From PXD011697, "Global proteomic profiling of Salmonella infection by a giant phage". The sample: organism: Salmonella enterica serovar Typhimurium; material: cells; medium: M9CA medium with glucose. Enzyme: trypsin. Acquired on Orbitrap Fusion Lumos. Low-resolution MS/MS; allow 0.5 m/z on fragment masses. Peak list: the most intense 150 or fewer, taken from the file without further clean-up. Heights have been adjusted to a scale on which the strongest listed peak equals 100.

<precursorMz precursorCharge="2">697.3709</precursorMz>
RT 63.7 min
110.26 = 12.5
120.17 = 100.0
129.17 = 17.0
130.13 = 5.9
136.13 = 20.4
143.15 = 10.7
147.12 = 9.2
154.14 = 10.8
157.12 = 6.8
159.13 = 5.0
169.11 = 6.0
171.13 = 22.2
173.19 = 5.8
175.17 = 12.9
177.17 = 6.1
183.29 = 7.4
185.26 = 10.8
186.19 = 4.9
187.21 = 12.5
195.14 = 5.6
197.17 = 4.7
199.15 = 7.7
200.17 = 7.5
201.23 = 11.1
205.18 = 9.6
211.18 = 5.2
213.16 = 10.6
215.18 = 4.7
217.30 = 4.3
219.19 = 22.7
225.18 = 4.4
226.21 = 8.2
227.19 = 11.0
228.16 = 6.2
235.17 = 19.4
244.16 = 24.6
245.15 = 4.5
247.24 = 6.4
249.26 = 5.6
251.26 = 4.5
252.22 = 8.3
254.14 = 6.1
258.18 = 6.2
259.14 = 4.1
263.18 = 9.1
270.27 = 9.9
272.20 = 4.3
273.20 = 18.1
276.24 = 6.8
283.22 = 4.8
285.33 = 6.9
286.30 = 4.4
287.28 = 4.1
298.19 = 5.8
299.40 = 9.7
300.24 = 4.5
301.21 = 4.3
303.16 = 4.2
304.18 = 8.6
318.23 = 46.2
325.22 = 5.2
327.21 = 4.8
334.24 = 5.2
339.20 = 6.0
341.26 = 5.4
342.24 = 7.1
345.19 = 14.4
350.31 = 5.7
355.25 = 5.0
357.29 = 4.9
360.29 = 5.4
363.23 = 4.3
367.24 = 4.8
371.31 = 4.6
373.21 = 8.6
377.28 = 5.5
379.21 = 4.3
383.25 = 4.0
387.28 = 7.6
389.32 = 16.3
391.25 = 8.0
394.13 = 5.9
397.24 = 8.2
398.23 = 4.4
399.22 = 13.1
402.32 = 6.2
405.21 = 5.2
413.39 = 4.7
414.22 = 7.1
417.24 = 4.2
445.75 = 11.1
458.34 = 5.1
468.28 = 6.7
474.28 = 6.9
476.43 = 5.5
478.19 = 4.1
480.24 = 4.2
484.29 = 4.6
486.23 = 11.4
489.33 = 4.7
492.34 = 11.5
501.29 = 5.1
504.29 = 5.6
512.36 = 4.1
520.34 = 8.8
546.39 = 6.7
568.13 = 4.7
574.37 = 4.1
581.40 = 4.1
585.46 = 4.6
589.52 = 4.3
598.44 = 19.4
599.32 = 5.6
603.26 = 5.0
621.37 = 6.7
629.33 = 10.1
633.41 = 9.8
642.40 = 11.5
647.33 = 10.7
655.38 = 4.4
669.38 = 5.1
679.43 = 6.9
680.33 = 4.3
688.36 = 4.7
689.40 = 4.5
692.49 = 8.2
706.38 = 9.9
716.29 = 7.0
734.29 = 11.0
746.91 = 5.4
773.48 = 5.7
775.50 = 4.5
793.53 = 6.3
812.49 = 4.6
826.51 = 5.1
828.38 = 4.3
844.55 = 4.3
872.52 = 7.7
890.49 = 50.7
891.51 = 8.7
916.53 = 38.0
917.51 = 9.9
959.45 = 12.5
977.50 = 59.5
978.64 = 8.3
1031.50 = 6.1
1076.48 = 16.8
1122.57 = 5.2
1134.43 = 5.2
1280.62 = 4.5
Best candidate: IGFVSPTAEFTPK
Estimated confidence: 99%
Alternatives: none
PTMs: none; Molecular formula: C66H100N14O19; Residues whose order the peaks leave open: none
Annotation: [(147.12, "y1"), (244.16, "y2"), (345.19, "y3"), (492.34, "y4"), (621.37, "y5"), (692.49, "y6"), (397.24, "y7^2"), (890.49, "y8"), (445.75, "y8^2"), (977.50, "y9"), (1076.48, "y10"), (1280.62, "y12"), (171.13, "b2"), (318.23, "b3"), (417.24, "b4"), (504.29, "b5"), (773.48, "b8"), (129.17, "y1-H2O"), (226.21, "y2-H2O"), (227.19, "y2-NH3"), (327.21, "y3-H2O"), (474.28, "y4-H2O"), (775.50, "y7-H2O"), (872.52, "y8-H2O"), (959.45, "y9-H2O"), (399.22, "b4-H2O"), (486.23, "b5-H2O"), (1031.50, "b10-H2O"), (143.15, "a2"), (389.32, "a4"), (120.17, "Imm-F"), (891.51, "y8 iso1"), (978.64, "y9 iso1")]